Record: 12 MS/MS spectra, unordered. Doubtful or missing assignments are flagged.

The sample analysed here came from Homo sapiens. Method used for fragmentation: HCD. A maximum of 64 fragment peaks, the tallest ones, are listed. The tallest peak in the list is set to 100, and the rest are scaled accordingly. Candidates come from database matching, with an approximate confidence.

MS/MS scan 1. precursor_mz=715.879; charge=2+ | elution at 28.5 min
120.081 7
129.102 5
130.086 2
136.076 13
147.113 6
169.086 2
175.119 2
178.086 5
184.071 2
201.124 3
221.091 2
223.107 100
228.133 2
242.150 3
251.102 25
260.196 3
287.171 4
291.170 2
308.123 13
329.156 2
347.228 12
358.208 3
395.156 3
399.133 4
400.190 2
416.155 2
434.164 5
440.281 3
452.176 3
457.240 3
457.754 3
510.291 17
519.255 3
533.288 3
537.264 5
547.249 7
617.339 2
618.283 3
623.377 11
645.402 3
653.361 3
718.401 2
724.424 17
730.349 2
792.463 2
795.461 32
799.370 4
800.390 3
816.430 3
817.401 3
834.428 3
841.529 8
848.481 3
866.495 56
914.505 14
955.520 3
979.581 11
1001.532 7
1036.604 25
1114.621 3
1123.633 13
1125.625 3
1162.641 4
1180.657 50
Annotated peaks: y1-H2O 129.102; y1-NH3 130.086; immonium Y 136.076; y1 147.113; internal SL 201.124; internal YG 221.091; a2 223.107; internal GLA 242.150; b2 251.102; y2 260.196; b3 308.123; y3 347.228; b4 395.156; b5-H2O 434.164; b5 452.176; y4 510.291; b6-H2O 547.249; b7-H2O 618.283; y5 623.377; y6 724.424; y7 795.461; y8-H2O 848.481; y8 866.495; y9 979.581; y10 1036.604; y11 1123.633; y12-H2O 1162.641; y12 1180.657
Proposed peptide: SYGSGLAATLYSLK
Posterior probability: 99%
Could also be: nothing close
Elemental formula: C65H103N15O21
Calculated monoisotopic mass: 1429.7453 Da
Intensity explained: 77%
Bond coverage: 12 of 13
From protein: Hydroxymethylglutaryl-CoA synthase, cytoplasmic (HMGCS1, Q01581)
Location: 374-387
Taxon: Homo sapiens

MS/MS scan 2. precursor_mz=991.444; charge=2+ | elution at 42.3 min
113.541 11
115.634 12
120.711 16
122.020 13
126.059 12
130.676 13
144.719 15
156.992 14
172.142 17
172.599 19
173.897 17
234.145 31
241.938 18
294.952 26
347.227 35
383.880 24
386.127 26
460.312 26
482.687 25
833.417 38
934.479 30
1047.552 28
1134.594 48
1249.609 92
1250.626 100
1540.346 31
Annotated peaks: y2 234.145; y3 347.227; b4-H2O 386.127; y4 460.312; y7 833.417; y8 934.479; y9 1047.552; y10 1134.594; y11 1249.609
Proposed peptide: DSNSDDVDSLTDEEILSK
Posterior probability: 90%
Could also be: nothing close
Elemental formula: C79H128N20O39
Calculated monoisotopic mass: 1980.8648 Da
Intensity explained: 48%
Bond coverage: 8 of 17
From protein: Synaptotagmin-17 (SYT17, Q9BSW7)
Location: 165-182
Taxon: Homo sapiens

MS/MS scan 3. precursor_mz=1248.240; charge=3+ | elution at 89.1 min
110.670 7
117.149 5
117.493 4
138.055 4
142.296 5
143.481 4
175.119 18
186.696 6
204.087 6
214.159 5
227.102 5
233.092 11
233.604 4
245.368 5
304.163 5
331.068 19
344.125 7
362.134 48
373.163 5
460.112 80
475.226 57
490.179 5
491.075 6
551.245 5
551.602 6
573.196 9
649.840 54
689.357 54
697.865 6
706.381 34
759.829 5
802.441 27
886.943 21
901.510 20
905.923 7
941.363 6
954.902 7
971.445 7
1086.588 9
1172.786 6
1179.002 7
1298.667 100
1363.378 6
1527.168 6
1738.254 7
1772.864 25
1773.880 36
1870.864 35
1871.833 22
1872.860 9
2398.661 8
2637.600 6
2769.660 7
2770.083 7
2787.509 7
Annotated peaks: y1 175.119; y2 304.163; y4 475.226; y12++ 649.840; y6 689.357; y13-NH3++ 697.865; y13++ 706.381; y7 802.441; y16-H2O++ 886.943; y8 901.510; y10 1086.588; y12 1298.667; y16-NH3 1773.880
Proposed peptide: ALDSEQEMAMAASSSSVEKSYELPDGQVITIGNER
Posterior probability: 90%
Could also be: nothing close
Elemental formula: C155H252N42O61S2
Calculated monoisotopic mass: 3741.7350 Da
Intensity explained: 50%
Bond coverage: 9 of 34
From protein: Putative beta-actin-like protein 3 (POTEKP, Q9BYX7)
Location: 220-254
Taxon: Homo sapiens

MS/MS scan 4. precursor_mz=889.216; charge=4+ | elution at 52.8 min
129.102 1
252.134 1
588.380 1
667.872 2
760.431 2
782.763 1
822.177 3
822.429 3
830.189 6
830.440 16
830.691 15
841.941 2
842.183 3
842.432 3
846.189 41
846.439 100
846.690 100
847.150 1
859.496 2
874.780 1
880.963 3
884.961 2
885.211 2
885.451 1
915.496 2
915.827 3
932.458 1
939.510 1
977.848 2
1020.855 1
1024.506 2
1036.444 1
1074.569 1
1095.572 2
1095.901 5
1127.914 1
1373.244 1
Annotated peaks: b3-H2O 252.134; y5 588.380; y12++ 667.872; y7 760.431; y21+++ 782.763; y31++++ 846.189; y31++++ isotope 846.439; y31++++ 2nd isotope 846.690; y8 859.496; y16-H2O++ 880.963; parent-NH3++++ 884.961; parent-NH3++++ isotope 885.211; y25+++ 915.496; y25+++ isotope 915.827; y30+++ 1095.572; y30+++ isotope 1095.901; y31+++ 1127.914
Proposed peptide: ATPPQEDAPSVDIANIRM[Oxidation]PSLPSYKVGDKIATR
Posterior probability: 90%
Could also be: nothing close
Elemental formula: C154H253N43O51S
Calculated monoisotopic mass: 3552.8246 Da
Intensity explained: 80%
Bond coverage: 8 of 32
From protein: Transketolase (TKT, P29401)
Location: 286-318
Taxon: Homo sapiens

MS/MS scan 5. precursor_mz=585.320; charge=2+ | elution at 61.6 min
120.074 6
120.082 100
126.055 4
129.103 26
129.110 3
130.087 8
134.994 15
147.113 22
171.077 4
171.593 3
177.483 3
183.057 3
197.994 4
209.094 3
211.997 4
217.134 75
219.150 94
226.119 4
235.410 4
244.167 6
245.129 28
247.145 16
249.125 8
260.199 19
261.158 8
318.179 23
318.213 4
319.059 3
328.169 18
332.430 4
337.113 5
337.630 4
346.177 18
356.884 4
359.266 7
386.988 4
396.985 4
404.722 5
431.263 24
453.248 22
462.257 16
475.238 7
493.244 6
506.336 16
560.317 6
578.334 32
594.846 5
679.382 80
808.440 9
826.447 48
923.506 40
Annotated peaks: immonium F 120.082; y1-H2O 129.103; y1-NH3 130.087; y1 147.113; internal FP-CO 217.134; a2 219.150; internal FP 245.129; b2 247.145; internal FT 249.125; y2 261.158; y3 318.179; internal PFT-H2O 328.169; internal PFT 346.177; y7-H2O++ 404.722; y4 431.263; y8-H2O++ 453.248; y8++ 462.257; internal FPFT 493.244; y5 578.334; y6 679.382; y7-H2O 808.440; y7 826.447; y8 923.506
Proposed peptide: VFPFTFLGNK
Posterior probability: 90%
Could also be: nothing close
Elemental formula: C59H84N12O13
Calculated monoisotopic mass: 1168.6281 Da
Intensity explained: 82%
Bond coverage: 8 of 9
From protein: 72 kDa type IV collagenase (MMP2, P08253)
Location: 350-359
Taxon: Homo sapiens

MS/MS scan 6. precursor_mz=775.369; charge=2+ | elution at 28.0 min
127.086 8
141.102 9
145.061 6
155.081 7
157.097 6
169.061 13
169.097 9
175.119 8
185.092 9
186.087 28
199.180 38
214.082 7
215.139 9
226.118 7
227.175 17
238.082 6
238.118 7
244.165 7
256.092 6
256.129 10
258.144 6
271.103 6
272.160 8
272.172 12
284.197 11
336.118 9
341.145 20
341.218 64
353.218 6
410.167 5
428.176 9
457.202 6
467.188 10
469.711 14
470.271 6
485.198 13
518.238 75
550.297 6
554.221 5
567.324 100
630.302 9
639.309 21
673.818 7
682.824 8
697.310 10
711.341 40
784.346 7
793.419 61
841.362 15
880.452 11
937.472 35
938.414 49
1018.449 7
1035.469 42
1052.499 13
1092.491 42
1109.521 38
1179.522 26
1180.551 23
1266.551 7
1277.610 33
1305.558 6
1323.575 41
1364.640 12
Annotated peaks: y1 175.119; a2 199.180; b2 227.175; internal LGS 258.144; b3 284.197; b4-H2O 353.218; y10++ 469.711; y11++ 518.238; y7 697.310; y8 784.346; y9 841.362; y10 938.414; y11-NH3 1018.449; y11 1035.469; y12 1092.491; y13 1179.522; y14 1266.551; y15-H2O 1305.558; y15 1323.575
Proposed peptide: LLGSSGPPGSSSSSSSR
Posterior probability: 90%
Could also be: nothing close
Elemental formula: C61H104N20O27
Calculated monoisotopic mass: 1548.7380 Da
Intensity explained: 37%
Bond coverage: 10 of 16
From protein: Proteasomal ubiquitin receptor ADRM1 (ADRM1, Q16186)
Location: 194-210
Taxon: Homo sapiens
Likely also present: GQSPAGDGSPEPPTPR (2+), giving b2 186.087; y2 272.172; y4 470.271; y5 567.324; y7 793.419; y8 880.452; y9 937.472; y10 1052.499; y11 1109.521; y12 1180.551; y13 1277.610; y14 1364.640

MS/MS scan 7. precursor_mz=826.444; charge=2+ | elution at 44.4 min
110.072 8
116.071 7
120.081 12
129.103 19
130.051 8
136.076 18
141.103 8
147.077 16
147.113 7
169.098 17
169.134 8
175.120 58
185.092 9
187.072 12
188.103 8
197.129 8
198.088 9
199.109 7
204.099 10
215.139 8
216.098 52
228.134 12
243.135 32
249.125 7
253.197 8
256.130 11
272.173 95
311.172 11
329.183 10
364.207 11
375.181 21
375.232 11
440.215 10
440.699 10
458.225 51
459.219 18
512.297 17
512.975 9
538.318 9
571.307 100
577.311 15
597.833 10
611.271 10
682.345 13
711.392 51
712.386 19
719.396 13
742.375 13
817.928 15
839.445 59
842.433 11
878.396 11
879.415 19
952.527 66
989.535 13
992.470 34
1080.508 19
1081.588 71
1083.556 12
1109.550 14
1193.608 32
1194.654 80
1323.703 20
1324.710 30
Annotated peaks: immonium H 110.072; y1 175.120; a2 188.103; internal TL-H2O 197.129; b2-H2O 198.088; internal TL 215.139; b2 216.098; internal LE 243.135; b3-H2O 311.172; b3 329.183; y3 375.232; b4-H2O 440.215; b4 458.225; y4 512.297; b5 571.307; y10++ 597.833; b6-H2O 682.345; y6 711.392; parent-NH3++ 817.928; y7 839.445; y8 952.527; y9 1081.588; y10 1194.654; y11 1323.703; y11 isotope 1324.710
Proposed peptide: NTLEIELQAQHSLR
Posterior probability: 99%
Could also be: nothing close
Elemental formula: C70H118N22O24
Calculated monoisotopic mass: 1650.8689 Da
Intensity explained: 57%
Bond coverage: 10 of 13
From protein: Keratin, type I cuticular Ha2 (KRT32, Q14532)
Location: 320-333
Taxon: Homo sapiens

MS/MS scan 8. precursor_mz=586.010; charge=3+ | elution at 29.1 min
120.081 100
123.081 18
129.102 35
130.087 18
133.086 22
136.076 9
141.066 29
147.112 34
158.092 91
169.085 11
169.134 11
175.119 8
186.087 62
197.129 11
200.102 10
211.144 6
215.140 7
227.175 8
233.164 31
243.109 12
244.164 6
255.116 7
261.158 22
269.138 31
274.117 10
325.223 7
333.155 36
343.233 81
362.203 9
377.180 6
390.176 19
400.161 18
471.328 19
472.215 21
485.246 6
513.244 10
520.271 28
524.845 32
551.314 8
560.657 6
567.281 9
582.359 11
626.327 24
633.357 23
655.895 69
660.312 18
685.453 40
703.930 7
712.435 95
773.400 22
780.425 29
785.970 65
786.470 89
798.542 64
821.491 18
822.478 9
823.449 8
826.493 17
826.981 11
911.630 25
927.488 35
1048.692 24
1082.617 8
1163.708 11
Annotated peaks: immonium F 120.081; y1-H2O 129.102; y1-NH3 130.087; y1 147.112; a2 158.092; internal PV-CO 169.134; b2 186.087; internal PV 197.129; internal LT 215.140; internal LL 227.175; internal FL-CO 233.164; internal FL 261.158; y3-H2O 325.223; b3 333.155; y3 343.233; internal FDH 400.161; y4 471.328; internal LFDH 513.244; y9++ 524.845; y10++ 582.359; y11++ 655.895; y6 685.453; y12++ 712.435; y13++ 785.970; y13++ isotope 786.470; y7 798.542; y14++ 821.491; y8 911.630; y9 1048.692; y10 1163.708
Proposed peptide: NAFLFDHLLTLKPVK
Posterior probability: 99%
Could also be: nothing close
Elemental formula: C85H134N20O20
Calculated monoisotopic mass: 1755.0083 Da
Intensity explained: 69%
Bond coverage: 12 of 14
From protein: Eukaryotic translation initiation factor 3 subunit M (EIF3M, Q7L2H7)
Location: 216-230
Taxon: Homo sapiens

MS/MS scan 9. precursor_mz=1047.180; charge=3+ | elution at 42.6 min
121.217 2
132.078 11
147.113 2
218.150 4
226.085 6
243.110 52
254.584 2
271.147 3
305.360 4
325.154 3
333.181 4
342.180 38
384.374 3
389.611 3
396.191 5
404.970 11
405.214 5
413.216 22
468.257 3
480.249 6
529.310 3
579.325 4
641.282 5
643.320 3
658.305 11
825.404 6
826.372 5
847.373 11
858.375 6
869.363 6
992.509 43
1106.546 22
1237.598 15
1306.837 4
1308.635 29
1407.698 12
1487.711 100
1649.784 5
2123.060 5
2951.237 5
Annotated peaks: y1 147.113; y2 218.150; internal NQ 243.110; y3 333.181; internal NQV 342.180; internal NQVA 413.216; y4 480.249; y5 579.325; y15++ 825.404; y9 992.509; y10 1106.546; y11 1237.598; y12 1308.635; y13 1407.698; b28-H2O++ 1487.711; y15 1649.784
Proposed peptide: AFTDTERLIGDAAKNQVAMNPTNTVFDAK isolated at M+1
Posterior probability: 65%
Could also be: AFTDTERLIGDAAKN[Deamidated]QVAMNPTNTVFDAK (10%); AFTDTERLIGDAAKNQ[Deamidated]VAMNPTNTVFDAK (5%); AFTDTER[Deamidated]LIGDAAKNQVAMNPTNTVFDAK (5%)
From protein: Heat shock cognate 71 kDa protein (HSPA8, P11142)
Location: 43-71
Taxon: Homo sapiens

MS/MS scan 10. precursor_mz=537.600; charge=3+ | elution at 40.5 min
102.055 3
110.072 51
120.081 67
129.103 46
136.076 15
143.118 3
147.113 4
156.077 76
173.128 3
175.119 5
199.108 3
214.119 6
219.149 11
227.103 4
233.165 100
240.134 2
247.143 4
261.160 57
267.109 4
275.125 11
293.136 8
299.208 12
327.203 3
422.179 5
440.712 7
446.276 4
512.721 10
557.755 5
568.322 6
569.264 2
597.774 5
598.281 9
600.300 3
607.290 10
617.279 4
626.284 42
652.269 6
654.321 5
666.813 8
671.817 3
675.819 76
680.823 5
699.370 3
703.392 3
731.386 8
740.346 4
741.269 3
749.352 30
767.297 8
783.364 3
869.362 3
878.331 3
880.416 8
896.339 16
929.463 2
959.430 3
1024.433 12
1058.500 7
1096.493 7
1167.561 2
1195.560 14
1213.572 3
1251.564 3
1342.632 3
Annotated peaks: immonium E 102.055; immonium H 110.072; immonium F 120.081; y1 156.077; internal VGG 214.119; internal FV-CO 219.149; a2 233.165; internal FV 247.143; b2 261.160; y4-H2O++ 267.109; y2-H2O 275.125; y2 293.136; internal GIK 299.208; internal VGGI 327.203; y3 422.179; y8++ 512.721; y9++ 569.264; y10++ 597.774; y11-H2O++ 617.279; y11++ 626.284; y5 652.269; y12-H2O++ 666.813; y12++ 675.819; y13-H2O++ 740.346; y13++ 749.352; y6 767.297; y7-H2O 878.331; y7 896.339; y8 1024.433; y11 1251.564
Proposed peptide: LFVGGIKEDTEEHH
Posterior probability: 50%
Could also be: IFVGGIKEDTEEHH (50%)
Leucine and isoleucine cannot be told apart here.

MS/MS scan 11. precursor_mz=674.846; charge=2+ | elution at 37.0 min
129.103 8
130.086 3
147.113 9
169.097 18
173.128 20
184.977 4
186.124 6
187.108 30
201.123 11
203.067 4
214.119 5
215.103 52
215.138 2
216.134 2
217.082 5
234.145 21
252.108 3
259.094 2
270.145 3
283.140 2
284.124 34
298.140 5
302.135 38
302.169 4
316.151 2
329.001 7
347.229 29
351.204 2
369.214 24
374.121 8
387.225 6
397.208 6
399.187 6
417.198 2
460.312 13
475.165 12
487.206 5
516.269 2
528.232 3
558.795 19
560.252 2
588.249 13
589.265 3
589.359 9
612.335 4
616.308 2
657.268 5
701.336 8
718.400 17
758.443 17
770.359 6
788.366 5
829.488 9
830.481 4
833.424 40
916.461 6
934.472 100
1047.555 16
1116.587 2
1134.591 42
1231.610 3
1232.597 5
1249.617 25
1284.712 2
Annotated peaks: y1-H2O 129.103; y1-NH3 130.086; y1 147.113; internal SL-CO 173.128; a2 187.108; internal SL 201.123; internal DS 203.067; b2 215.103; internal LT 215.138; y2-H2O 216.134; internal TD 217.082; y2 234.145; internal EE 259.094; b3-H2O 284.124; internal DSL-H2O 298.140; b3 302.135; internal SLT 302.169; internal DSL 316.151; y3 347.229; internal DEE 374.121; b4-H2O 397.208; internal DSLT 417.198; y4 460.312; internal TDEE 475.165; internal DEEI 487.206; b5 516.269; y10-H2O++ 558.795; y5 589.359; y11-H2O++ 616.308; y6 718.400; y7 833.424; y8-H2O 916.461; y8 934.472; y9 1047.555; y10-H2O 1116.587; y10 1134.591; y11-H2O 1231.610; y11-NH3 1232.597; y11 1249.617
Proposed peptide: VDSLTDEEILSK
Posterior probability: 99%
Could also be: nothing close
Elemental formula: C57H97N13O24
Calculated monoisotopic mass: 1347.6769 Da
Intensity explained: 79%
Bond coverage: 11 of 11
From protein: Synaptotagmin-17 (SYT17, Q9BSW7)
Location: 171-182
Taxon: Homo sapiens

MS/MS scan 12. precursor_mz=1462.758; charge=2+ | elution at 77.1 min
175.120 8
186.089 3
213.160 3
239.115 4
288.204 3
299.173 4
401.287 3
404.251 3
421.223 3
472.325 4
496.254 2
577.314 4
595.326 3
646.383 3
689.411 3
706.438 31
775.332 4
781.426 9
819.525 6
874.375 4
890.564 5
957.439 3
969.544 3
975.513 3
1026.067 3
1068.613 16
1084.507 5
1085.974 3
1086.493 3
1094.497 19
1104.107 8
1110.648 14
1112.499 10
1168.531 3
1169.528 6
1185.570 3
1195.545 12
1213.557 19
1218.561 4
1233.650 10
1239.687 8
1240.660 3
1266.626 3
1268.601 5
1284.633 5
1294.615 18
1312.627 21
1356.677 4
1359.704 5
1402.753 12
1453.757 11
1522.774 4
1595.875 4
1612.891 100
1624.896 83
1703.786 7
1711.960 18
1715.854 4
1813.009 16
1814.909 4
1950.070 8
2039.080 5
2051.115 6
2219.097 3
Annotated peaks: y1 175.120; b2 213.160; internal TH 239.115; y2 288.204; y3 401.287; y4 472.325; y6-NH3 689.411; y6 706.438; b8 775.332; y7 819.525; y8 890.564; b10-H2O 957.439; y18++ 1026.067; a11 1084.507; b11-H2O 1094.497; y20++ 1104.107; y10 1110.648; b11 1112.499; a12 1185.570; b12-H2O 1195.545; b12 1213.557; y23++ 1233.650; y11 1239.687; a13 1284.633; b13-H2O 1294.615; b13 1312.627; y25++ 1356.677; y12 1402.753; parent-H2O++ 1453.757; b15 1522.774; y14-NH3 1595.875; y14 1612.891; y15 1711.960; y16 1813.009; y17 1950.070; y18 2051.115; b21 2219.097
Proposed peptide: IVMDSGDGVTHTVPIYEGYALPHAILR
Posterior probability: 99%
Could also be: nothing close
Elemental formula: C132H206N34O39S
Calculated monoisotopic mass: 2923.4902 Da
Intensity explained: 68%
Bond coverage: 19 of 26